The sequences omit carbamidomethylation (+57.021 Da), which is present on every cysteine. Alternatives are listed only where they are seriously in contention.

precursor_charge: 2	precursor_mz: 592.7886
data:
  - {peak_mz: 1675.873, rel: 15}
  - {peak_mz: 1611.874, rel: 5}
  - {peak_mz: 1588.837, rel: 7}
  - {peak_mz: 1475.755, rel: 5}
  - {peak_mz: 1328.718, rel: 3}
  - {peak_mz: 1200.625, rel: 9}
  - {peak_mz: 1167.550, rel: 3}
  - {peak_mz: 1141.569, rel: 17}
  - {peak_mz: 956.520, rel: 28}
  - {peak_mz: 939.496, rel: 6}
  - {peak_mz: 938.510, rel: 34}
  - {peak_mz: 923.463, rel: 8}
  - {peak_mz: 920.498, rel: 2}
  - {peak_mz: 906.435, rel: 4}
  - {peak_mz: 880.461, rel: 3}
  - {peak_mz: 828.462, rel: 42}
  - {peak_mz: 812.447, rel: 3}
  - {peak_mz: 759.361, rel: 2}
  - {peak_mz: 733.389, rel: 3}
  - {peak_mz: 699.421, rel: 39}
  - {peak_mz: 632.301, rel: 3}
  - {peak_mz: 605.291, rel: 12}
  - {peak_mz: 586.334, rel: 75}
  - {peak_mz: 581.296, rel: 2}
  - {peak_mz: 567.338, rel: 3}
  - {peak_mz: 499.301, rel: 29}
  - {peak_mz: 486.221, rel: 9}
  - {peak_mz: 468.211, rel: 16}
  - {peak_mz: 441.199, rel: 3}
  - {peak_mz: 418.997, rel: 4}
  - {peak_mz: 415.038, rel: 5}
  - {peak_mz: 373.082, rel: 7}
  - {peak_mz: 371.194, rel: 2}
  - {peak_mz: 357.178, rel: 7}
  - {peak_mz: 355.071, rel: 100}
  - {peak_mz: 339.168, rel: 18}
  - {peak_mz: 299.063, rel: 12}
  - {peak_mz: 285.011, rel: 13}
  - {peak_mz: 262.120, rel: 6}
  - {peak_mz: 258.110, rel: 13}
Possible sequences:
#1 FNFK[Carbamyl]GTDQGK - 0.25
#2 FNFKGTDQGK[Carbamyl] - 0.15
The fragments leave the site open.
Measured neutral mass: 1183.563 Da
Annotation (first sequence):
* 262.120 = b2
* 605.291 = y6
* 759.361 = y7-NH3
* 906.435 = y8-NH3
* 923.463 = y8

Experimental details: The sample was prepared from Enterobacter cloacae. Sample conditions: strain: ATCC 23355; material: cell lysate; extract: streptavidin enrichment of click-labelled proteins. The peptides result from digestion with trypsin. The data come from Q Exactive Plus. Note that fragments of known charge are reported as if singly charged.